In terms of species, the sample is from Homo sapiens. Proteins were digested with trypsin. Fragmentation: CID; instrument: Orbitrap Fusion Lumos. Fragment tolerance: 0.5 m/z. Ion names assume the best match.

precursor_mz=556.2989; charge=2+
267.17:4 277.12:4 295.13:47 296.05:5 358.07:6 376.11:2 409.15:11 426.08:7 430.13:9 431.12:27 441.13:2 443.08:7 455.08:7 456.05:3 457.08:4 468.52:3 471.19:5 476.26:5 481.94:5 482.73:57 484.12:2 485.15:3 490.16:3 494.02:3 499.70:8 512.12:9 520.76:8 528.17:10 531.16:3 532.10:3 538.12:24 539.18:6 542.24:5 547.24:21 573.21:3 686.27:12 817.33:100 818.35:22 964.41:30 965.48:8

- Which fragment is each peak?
  277.12: y2-H2O | 295.13: y2 | 426.08: y3 | 547.24: prec-H2O++ | 573.21: b3 | 686.27: b4 | 817.33: b5 | 818.35: b5 M+1 | 964.41: b6 | 965.48: b6 M+1

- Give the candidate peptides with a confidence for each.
  [TMT6plex]-LTELMFE
ID confidence: 95%

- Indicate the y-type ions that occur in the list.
  y2 and y3.

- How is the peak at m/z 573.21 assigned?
  At m/z 573.21: b3, corresponding to the first 3 residues (LTE), charge 1+.

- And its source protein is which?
  Actin-like protein 6A (ACTL6A, O96019), residues 136 to 142; the same sequence is also encoded elsewhere (other genes: 1).